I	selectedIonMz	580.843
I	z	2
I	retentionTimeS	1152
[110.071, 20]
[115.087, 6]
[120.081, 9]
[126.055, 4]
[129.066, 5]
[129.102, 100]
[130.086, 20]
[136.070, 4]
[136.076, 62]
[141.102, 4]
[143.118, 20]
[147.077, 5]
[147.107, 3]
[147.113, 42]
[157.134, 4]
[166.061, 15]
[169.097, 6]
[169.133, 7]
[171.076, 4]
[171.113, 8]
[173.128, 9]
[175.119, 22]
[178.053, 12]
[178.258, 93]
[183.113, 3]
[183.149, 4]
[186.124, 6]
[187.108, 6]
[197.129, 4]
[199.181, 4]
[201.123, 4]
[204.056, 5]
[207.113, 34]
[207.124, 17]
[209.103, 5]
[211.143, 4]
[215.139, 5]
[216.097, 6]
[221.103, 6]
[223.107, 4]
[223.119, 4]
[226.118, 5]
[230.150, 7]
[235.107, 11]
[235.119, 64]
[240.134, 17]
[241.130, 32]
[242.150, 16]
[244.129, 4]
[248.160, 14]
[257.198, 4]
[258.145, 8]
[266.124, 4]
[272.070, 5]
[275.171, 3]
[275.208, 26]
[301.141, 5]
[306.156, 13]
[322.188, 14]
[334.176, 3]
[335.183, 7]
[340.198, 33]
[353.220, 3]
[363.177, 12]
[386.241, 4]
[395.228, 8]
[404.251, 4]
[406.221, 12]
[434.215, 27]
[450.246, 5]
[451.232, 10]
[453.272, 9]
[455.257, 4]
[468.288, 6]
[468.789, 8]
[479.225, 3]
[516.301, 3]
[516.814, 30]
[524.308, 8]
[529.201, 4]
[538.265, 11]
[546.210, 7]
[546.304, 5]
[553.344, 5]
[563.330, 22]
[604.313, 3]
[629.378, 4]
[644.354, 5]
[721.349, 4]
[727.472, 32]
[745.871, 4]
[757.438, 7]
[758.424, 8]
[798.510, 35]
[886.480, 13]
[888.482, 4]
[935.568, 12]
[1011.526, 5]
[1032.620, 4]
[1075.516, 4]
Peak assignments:
mz,ion
147.11,y1 +K
275.21,y2 +K
404.25,y3 +E
727.47,y6 +PLL
798.51,y7 +A
935.57,y8 +H
468.29,y8++
1032.62,y9 +P
516.81,y9++
129.07,b2 +GA
226.12,b3 +P
363.18,b4 +H
434.22,b5 +A
644.35,b7 +PL
757.44,b8 +L
886.48,b9 +E
129.10,y1-H2O
130.09,y1-NH3
257.20,y2-H2O
386.24,y3-H2O
335.18,a4
406.22,a5
306.16,APH internal
453.27,PLLE internal
629.38,PHAPLL internal
110.07,Imm-H
Matches:
  GAPHAPLLEKK, probability 99%
Mods: none; Order not fixed by the main ion series: G1-A2, P6-L7

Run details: Proteolytic enzyme: trypsin. Measured on Orbitrap Fusion Lumos (HCD).